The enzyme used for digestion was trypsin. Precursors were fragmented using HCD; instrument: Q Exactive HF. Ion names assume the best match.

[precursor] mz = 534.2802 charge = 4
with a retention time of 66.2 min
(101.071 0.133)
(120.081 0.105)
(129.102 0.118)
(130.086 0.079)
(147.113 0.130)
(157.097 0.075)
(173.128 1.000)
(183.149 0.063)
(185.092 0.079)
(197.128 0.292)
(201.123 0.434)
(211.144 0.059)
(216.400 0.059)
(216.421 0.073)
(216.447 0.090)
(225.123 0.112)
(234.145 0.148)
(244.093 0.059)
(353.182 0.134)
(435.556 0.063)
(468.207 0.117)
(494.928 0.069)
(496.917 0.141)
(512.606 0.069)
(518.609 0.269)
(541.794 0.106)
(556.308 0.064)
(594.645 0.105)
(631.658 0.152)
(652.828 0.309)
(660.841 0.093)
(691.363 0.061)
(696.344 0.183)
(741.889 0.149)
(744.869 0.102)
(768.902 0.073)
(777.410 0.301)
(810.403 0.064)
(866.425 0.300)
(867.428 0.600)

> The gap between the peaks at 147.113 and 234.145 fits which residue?
The difference is 87.032, which corresponds to serine (S), residue mass 87.032.

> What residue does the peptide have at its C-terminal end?
The residue is lysine (K).

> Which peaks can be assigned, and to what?
101.071 is Imm-Q, 129.102 is y1-H2O, 130.086 is y1-NH3, 147.113 is y1, 197.128 is a2, 225.123 is b2, 234.145 is y2, 353.182 is b3, 468.207 is b4, 494.928 is y13^3, 518.609 is y14^3, 541.794 is y9^2, 556.308 is y15^3, 594.645 is y16^3, 691.363 is y12^2, 741.889 is y13^2, 768.902 is y14-NH3^2, 777.410 is y14^2

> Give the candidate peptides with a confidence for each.
1. (pyro)-QLQDIATLADQRRAAHESK: almost certain

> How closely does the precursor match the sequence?
The calculated m/z comes out at 534.2804, for an error of -0.5 ppm.

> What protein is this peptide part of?
Importin-7 (Ipo7, Q9EPL8), residues 991 to 1009.

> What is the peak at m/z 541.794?
You are looking at y9^2 at m/z 541.794, which corresponds to the last 9 residues (QRRAAHESK), charge 2+.